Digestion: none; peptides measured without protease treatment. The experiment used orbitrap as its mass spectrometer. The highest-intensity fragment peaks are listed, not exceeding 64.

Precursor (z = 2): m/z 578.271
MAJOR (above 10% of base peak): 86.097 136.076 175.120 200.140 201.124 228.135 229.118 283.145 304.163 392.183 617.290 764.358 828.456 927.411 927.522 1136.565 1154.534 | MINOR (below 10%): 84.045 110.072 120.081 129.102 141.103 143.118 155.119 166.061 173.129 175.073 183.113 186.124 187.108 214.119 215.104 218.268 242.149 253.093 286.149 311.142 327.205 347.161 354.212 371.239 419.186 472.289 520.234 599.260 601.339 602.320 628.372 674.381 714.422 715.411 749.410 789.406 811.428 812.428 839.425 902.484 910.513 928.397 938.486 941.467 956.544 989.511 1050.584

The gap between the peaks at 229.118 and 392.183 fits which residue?
Observed 163.065, residue mass 163.063, matched to tyrosine (Y).

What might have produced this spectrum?
DIYFPTDER (almost certain)

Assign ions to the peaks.
  175.120 y1
  304.163 y2
  419.186 y3
  520.234 y4
  617.290 y5
  764.358 y6
  927.411 y7
  229.118 b2
  392.183 b3
  286.149 y2-H2O
  201.124 a2
  283.145 internal-YF-CO
  311.142 internal-YF
  84.045 immonium E-H2O
  86.097 immonium L/I
  120.081 immonium F
  136.076 immonium Y

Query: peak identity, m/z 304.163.
Ion: y2. m/z: 304.163. Corresponds to the last 2 residues (ER), charge 1+.

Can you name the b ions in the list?
b2 and b3.